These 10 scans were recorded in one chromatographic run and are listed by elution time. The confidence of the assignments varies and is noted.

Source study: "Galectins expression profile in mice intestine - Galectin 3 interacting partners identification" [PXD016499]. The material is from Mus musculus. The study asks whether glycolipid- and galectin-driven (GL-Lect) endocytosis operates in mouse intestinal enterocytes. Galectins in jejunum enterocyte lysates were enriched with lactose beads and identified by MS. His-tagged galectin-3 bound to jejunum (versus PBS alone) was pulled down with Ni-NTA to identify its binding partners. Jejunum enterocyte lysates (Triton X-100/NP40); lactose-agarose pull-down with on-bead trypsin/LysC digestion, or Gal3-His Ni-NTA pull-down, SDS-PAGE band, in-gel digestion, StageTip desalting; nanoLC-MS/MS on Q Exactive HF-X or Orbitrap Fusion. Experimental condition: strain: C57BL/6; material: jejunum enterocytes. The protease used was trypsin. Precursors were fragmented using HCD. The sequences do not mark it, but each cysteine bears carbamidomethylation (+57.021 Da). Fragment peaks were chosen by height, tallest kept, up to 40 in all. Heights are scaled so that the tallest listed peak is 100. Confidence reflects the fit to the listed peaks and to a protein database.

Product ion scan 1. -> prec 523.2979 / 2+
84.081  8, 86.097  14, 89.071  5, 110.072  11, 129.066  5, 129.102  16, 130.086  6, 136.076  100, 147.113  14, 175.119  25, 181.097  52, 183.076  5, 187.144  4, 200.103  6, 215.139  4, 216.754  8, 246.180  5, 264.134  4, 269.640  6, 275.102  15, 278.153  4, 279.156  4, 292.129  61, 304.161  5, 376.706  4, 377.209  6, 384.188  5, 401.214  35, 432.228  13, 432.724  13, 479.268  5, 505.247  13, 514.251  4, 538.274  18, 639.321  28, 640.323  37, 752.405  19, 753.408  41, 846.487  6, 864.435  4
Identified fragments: y1 at 147.113 | y7 at 846.487 | b2 at 200.103 | y1-H2O at 129.102 | y1-NH3 at 130.086 | y8-NH3²⁺ at 479.268 | b2-NH3 at 183.076 | Imm-K-NH3 at 84.081 | Imm-L/I at 86.097
Likeliest peptide: AQDIETLKK, probability 85%; or QALSEEIKK, probability 5%
Probable co-eluting peptide: YQITHPER [z=2] - y1 at 175.119 | b2 at 292.129 | y2 at 304.161 | y3 at 401.214 | y4 at 538.274 | y5 at 639.321 | y6 at 752.405

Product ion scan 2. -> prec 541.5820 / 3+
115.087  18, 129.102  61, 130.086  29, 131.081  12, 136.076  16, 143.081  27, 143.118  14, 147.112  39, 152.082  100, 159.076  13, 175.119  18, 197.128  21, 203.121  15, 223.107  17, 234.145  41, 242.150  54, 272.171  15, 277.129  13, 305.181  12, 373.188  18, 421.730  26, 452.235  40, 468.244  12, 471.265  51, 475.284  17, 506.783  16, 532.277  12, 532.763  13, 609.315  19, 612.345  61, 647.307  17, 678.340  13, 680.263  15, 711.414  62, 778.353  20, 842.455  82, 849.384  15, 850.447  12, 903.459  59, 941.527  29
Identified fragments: y1 at 175.119 | y5 at 680.263 | b2 at 159.076 | a2 at 131.081
Likeliest peptide: SAVEKGEELSCEER, probability 60%
Probable co-eluting peptide: AAVMVHQLSK [z=2] - b2 at 143.081 | y1 at 147.112 | y2 at 234.145 | b3 at 242.150 | b4 at 373.188 | y4 at 475.284 | b6 at 609.315 | y5 at 612.345 | y6 at 711.414 | y7 at 842.455 | y8 at 941.527

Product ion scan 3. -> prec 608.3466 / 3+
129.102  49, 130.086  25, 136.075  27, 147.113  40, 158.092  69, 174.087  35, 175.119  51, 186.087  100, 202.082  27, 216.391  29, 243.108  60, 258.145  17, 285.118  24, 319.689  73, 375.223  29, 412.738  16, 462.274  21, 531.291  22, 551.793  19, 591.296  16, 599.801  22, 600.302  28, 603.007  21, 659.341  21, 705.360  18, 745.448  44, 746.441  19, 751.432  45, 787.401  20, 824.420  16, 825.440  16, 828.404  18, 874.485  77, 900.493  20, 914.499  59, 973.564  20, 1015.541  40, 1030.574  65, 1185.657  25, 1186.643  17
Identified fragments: y1 at 175.119 | y5 at 531.291 | y6 at 659.341 | y7 at 787.401 | y8 at 900.493 | y11 at 1185.657 | b5²⁺ at 319.689 | b7²⁺ at 412.738 | b8²⁺ at 462.274 | y1-NH3 at 158.092 | y15-NH3²⁺ at 825.440
Likeliest peptide: RRPLDSVVLQQGLADR, probability 90%
Probable co-eluting peptide: NAGVEGSLIVEK [z=2] - y1 at 147.113 | b2 at 186.087 | b3 at 243.108 | y3 at 375.223 | y7 at 745.448 | y8 at 874.485 | y10 at 1030.574

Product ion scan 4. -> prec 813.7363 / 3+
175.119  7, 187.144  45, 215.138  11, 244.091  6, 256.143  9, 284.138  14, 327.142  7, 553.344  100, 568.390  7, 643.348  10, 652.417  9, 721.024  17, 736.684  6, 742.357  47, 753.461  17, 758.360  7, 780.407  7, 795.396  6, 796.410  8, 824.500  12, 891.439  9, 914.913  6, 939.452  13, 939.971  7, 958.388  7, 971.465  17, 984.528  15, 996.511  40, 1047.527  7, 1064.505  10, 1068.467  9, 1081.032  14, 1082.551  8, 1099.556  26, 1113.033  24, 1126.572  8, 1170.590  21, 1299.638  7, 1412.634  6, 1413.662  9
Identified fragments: y6 at 758.360 | y16²⁺ at 971.465 | y17²⁺ at 1064.505 | y18²⁺ at 1113.033 | y18³⁺ at 742.357 | b2 at 215.138 | y12-NH3 at 1412.634 | y18-CH4SO²⁺ at 1081.032 | a2 at 187.144 | internal PWLENR at 796.410
Likeliest peptide: TIPWLENRVPENTMHAM[+15.9949]QQK, probability 80%; or TIPWLENRVPENTM[+15.9949]HAMQQK, probability 10%
Probable co-eluting peptide: TLNEADCATVPPAIR [z=2] - y1 at 175.119 | y5 at 553.344 | y6 at 652.417 | y7 at 753.461 | y8 at 824.500 | y9 at 984.528 | y10 at 1099.556 | y11 at 1170.590 | y12 at 1299.638

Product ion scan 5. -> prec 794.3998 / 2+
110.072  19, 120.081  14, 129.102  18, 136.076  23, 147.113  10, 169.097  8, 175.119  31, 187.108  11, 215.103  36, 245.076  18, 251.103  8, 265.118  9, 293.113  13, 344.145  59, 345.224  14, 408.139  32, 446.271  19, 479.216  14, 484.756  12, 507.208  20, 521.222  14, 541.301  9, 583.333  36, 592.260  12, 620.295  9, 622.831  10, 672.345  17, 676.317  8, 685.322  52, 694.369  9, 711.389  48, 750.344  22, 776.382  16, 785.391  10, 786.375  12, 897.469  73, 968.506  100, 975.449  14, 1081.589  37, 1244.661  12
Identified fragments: y1 at 175.119 | y3 at 345.224 | y4 at 446.271 | y5 at 583.333 | y6 at 711.389 | y7 at 897.469 | y8 at 968.506 | y8²⁺ at 484.756 | y9 at 1081.589 | y9²⁺ at 541.301 | y10 at 1244.661 | y10²⁺ at 622.831 | b2 at 215.103 | b3 at 344.145 | b4 at 507.208 | b5 at 620.295 | y6-NH3 at 694.369 | a2 at 187.108 | a4 at 479.216 | prec-H2O²⁺ at 785.391 | internal DE at 245.076 | internal EY-CO at 265.118 | internal EY at 293.113 | internal DEY at 408.139 | internal DEYL at 521.222 | Imm-H at 110.072 | Imm-Y at 136.076
Likeliest peptide: VDEYLAWQHTGLR, probability 99%

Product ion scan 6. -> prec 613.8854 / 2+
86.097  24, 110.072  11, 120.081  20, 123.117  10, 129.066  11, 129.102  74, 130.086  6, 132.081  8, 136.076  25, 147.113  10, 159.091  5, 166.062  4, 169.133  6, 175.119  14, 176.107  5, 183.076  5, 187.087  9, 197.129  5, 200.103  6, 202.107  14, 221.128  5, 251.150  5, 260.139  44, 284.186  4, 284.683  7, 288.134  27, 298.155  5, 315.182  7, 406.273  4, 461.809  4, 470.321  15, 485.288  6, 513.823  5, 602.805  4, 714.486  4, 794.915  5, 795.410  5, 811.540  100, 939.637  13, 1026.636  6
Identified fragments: y1 at 175.119 | y6 at 714.486 | y7 at 811.540 | y7²⁺ at 406.273 | y8 at 939.637 | y8²⁺ at 470.321 | b2 at 288.134 | y8-NH3²⁺ at 461.809 | a2 at 260.139 | internal WK at 315.182 | Imm-L/I at 86.097 | Imm-W at 159.091
Likeliest peptide: TWKPTLVILR, probability 90%

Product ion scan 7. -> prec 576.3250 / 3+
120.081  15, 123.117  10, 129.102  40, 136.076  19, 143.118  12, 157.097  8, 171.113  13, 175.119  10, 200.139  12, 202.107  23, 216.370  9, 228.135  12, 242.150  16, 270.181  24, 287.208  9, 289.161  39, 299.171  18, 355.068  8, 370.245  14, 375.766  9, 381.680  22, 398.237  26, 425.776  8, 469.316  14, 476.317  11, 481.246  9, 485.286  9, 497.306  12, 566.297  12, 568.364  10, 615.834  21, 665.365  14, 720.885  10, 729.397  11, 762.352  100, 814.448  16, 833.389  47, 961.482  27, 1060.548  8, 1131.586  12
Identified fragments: y1 at 175.119 | y2 at 289.161 | y7 at 762.352 | y7²⁺ at 381.680 | y8 at 833.389 | y9 at 961.482 | y9²⁺ at 481.246 | y10 at 1060.548 | y11 at 1131.586 | y11²⁺ at 566.297 | y12²⁺ at 615.834 | y13²⁺ at 665.365 | y14²⁺ at 729.397 | y16²⁺ at 814.448 | b2 at 157.097 | b3 at 270.181 | b4 at 398.237 | b5 at 497.306 | y14-NH3²⁺ at 720.885 | a2 at 129.102 | a4 at 370.245 | a5 at 469.316 | internal GL-CO at 143.118 | internal GL at 171.113 | internal KA at 200.139 | internal QV at 228.135 | internal LQ at 242.150 | internal GLQ at 299.171 | Imm-F at 120.081
Likeliest peptide: VGLQVVAVKAPGFGDNR, probability 99%

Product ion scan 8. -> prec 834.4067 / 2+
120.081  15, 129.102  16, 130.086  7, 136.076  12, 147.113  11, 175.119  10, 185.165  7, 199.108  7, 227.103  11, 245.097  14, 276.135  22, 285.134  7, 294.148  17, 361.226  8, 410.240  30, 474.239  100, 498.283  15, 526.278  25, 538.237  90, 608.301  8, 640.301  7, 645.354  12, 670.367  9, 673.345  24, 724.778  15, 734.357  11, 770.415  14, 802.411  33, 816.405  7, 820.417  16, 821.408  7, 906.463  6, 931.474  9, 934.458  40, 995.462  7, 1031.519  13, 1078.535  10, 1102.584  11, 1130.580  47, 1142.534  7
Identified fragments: y1 at 147.113 | y2 at 294.148 | y4 at 538.237 | y6 at 734.357 | y8 at 995.462 | y9 at 1142.534 | y10²⁺ at 640.301 | b3 at 276.135 | b5 at 526.278 | b6 at 673.345 | b7 at 820.417 | b8 at 934.458 | b9 at 1031.519 | b10 at 1130.580 | y1-H2O at 129.102 | y1-NH3 at 130.086 | y4-CH4SO at 474.239 | y8-CH4SO at 931.474 | y9-CH4SO at 1078.535 | y10-CH4SO²⁺ at 608.301 | b7-H2O at 802.411 | a5 at 498.283 | a6 at 645.354 | a8 at 906.463 | a10 at 1102.584 | internal PM[+15.9949] at 245.097 | internal HF at 285.134 | Imm-F at 120.081
Likeliest peptide: FAGLHFFNPVPM[+15.9949]M[+15.9949]K, probability 99%

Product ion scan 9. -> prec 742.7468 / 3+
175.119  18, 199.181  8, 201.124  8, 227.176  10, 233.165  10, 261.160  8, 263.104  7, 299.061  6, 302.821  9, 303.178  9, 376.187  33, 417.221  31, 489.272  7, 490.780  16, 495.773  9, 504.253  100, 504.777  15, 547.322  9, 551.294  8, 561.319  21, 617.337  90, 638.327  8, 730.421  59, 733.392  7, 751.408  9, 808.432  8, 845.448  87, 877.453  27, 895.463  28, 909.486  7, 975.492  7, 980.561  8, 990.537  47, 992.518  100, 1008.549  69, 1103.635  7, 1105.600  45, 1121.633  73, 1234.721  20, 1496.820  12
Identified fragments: y1 at 175.119 | y2 at 303.178 | y3 at 417.221 | y4 at 504.253 | y5 at 617.337 | y6 at 730.421 | y7 at 845.448 | y8 at 992.518 | y9 at 1105.600 | b6 at 551.294 | b7 at 638.327 | b8 at 751.408 | b9 at 808.432 | b10 at 895.463 | b11 at 1008.549 | b11²⁺ at 504.777 | b12 at 1121.633 | b12²⁺ at 561.319 | b13 at 1234.721 | b15 at 1496.820 | y8-NH3 at 975.492 | b10-H2O at 877.453 | b11-H2O at 990.537 | b11-H2O²⁺ at 495.773 | internal LI-CO at 199.181 | internal SL at 201.124 | internal LI at 227.176 | internal LF-CO at 233.165 | internal LF at 261.160 | internal FD at 263.104 | internal LFD at 376.187 | internal ILFD at 489.272
Likeliest peptide: VSVAGHSLGSLILFDILSNQR, probability 99%

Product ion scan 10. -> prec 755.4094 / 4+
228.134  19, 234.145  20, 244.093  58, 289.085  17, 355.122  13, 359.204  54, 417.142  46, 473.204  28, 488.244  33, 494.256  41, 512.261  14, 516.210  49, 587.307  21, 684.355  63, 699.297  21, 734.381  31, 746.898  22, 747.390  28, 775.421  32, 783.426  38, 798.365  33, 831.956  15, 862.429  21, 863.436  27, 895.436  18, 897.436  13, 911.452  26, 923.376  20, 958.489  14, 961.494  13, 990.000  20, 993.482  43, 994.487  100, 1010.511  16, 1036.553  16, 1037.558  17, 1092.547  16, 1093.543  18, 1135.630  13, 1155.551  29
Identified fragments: y2 at 234.145 | y4 at 494.256 | y9 at 1036.553 | y10 at 1135.630 | y13²⁺ at 746.898 | y14²⁺ at 775.421 | y15²⁺ at 831.956 | y18²⁺ at 961.494 | y19²⁺ at 990.000 | y20-H2O²⁺ at 1037.558 | b5-H2O at 512.261
Likeliest peptide: SITDIINIGIGGSDLGPLM[+15.9949]VTEALKPYSK, probability 90%